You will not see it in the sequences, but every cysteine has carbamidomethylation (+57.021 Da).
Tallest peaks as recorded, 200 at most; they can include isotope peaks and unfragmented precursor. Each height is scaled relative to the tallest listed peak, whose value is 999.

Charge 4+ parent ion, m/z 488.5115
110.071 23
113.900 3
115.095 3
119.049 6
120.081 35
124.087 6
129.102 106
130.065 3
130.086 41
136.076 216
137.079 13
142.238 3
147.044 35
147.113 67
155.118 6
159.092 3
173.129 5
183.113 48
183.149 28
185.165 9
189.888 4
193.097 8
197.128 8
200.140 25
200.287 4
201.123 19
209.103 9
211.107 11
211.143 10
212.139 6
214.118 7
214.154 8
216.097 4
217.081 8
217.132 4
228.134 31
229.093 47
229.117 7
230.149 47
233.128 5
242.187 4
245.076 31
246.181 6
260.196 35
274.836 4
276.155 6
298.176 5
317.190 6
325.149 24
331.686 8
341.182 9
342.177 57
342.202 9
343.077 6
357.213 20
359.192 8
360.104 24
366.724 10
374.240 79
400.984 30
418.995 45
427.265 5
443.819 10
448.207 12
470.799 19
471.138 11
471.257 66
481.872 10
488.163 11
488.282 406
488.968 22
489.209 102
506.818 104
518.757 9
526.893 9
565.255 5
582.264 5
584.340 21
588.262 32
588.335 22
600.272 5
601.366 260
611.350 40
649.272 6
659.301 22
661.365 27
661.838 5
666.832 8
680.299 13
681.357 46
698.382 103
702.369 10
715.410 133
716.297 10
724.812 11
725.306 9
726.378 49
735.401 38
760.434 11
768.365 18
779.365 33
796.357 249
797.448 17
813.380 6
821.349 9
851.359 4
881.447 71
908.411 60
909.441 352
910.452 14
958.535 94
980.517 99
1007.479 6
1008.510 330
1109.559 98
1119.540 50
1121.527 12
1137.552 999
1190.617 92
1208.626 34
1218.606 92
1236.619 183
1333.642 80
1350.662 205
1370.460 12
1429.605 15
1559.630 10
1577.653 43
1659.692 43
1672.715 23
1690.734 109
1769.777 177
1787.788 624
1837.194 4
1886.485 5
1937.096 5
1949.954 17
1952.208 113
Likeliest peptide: TKENDAHLVEVNLNNIK (prob. 99%)
PTMs: none
Molecular formula: C83H139N25O29
Cleavages seen: 13 of 16
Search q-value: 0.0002
Protein match: Tropomodulin-3 (TMOD3, Q9NYL9)
Location: 193-209
Protein's organism: Homo sapiens
Measured neutral mass: 1950.017 Da
Labelled peaks: 1137.55 b10, 909.44 b8, 1008.51 b9, 601.37 y5, 796.36 b7, 1350.66 b12, 1236.62 b11, 715.41 y6, 129.10 y1-H2O, 698.38 y6-NH3, 980.52 a9, 1109.56 a10, 1218.61 b11-H2O, 1333.64 b12-NH3, 374.24 y3, 881.45 a8, 147.11 y1, 471.26 y4-NH3, 342.18 internal NLN, 1119.54 b10-H2O, 229.09 internal NN, 230.15 b2, 130.09 y1-NH3, 260.20 y2, 1208.63 a11, 588.26 b5, 228.13 internal NL, 200.14 internal NL-CO, 110.07 H immonium, 659.30 b6, 584.34 y5-NH3, 357.21 y3-NH3, 201.12 internal VE-CO, 768.37 a7, 797.45 y7-NH3, 910.45 b8+i, 211.11 internal VE-H2O, 209.10 internal AH, 341.18 b3-H2O, 342.20 internal LVE, 359.19 b3, 666.83 b12-H2O^2, 214.12 internal VN, 229.12 internal VE, 212.14 b2-H2O, 242.19 y2-H2O

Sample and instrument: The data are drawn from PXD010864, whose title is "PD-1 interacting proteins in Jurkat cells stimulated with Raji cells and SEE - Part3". In terms of species, the sample is from Homo sapiens. Sample conditions: strain: Jurkat T cells with Raji B cells; material: cell lysate; extract: Strep-Tactin affinity purification of PD-1 complexes. Cleaved with trypsin. The instrument was Orbitrap Fusion Lumos. Peaks come from MaxQuant's processed lists, in which most multiply charged fragments are given as 1+.